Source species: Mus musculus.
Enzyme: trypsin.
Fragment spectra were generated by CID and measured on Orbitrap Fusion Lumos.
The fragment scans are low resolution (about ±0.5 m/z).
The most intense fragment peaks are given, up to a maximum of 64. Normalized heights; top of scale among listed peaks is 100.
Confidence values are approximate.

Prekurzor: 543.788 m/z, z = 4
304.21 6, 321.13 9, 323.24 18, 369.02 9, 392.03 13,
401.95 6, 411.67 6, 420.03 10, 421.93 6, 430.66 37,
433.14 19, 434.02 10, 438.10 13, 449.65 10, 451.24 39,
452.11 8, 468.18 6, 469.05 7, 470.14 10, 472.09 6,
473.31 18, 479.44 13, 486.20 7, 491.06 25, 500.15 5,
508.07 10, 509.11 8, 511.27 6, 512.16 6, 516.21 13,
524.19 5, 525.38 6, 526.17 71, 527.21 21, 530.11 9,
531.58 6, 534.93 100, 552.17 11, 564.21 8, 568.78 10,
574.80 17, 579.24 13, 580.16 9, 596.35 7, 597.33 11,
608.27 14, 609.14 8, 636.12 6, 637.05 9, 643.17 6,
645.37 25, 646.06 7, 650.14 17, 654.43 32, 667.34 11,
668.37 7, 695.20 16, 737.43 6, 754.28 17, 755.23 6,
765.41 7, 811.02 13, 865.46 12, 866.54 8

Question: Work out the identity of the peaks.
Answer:
451.24  y1
552.17  y2
654.43  y9²⁺
608.27  b3
737.43  b4
865.46  b5
574.80  b8²⁺
754.28  b11²⁺
811.02  b12²⁺
866.54  b5 iso1

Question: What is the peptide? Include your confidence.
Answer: (tmtpro)-FGVEQPEGDEDLTK(tmtpro)
P(correct): 99%

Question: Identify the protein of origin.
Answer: DNA-directed RNA polymerase II subunit RPB1 (Polr2a, P08775), residues 164 to 177.

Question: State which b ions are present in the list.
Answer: b3, b4, b5, b8, b11 and b12.